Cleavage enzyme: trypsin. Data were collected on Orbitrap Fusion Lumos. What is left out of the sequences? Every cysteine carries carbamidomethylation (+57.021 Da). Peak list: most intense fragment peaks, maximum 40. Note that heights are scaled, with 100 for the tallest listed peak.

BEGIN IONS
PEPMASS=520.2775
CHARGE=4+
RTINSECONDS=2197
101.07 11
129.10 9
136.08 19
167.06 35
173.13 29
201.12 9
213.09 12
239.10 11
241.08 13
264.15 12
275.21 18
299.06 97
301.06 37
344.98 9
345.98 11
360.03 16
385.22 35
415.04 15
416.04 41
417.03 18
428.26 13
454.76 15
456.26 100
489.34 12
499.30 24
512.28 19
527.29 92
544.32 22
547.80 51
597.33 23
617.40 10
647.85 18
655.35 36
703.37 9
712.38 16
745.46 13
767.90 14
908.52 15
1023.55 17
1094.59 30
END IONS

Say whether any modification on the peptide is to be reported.
No modification to report.

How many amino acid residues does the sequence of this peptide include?
The peptide is 18 residues long.

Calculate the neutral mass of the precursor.
Taking the proton mass 1.00728 off the m/z and then multiplying by 4 gives 2077.081 Da.

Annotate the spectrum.
imm(Q) 101.07, y1-H2O 129.10, imm(Y) 136.08, int TV-CO 173.13, int TV 201.12, b5++ 264.15, y2 275.21, b3 385.22, a4 428.26, y7++ 454.76, b4 456.26, y4 489.34, a5 499.30, y8++ 512.28, b5 527.29, y9++ 547.80, y10++ 597.33, y5 617.40, y11++ 647.85, b6 655.35, y12-H2O++ 703.37, y12++ 712.38, y6 745.46, y13-NH3++ 767.90, y7 908.52, y8 1023.55, y9 1094.59

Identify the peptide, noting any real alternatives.
1. RVEAAQETVADYQQTIKK: 0.99

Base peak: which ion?
m/z 456.26, ion b4, the first 4 residues (RVEA), charge 1+.

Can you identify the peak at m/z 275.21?
For m/z 275.21, the assignment is y2: the last 2 residues (KK), charge 1+.

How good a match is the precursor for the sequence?
Using the theoretical m/z of 520.2774, one obtains an error of +0.2 ppm.

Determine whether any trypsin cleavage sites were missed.
2, after R1 and K17.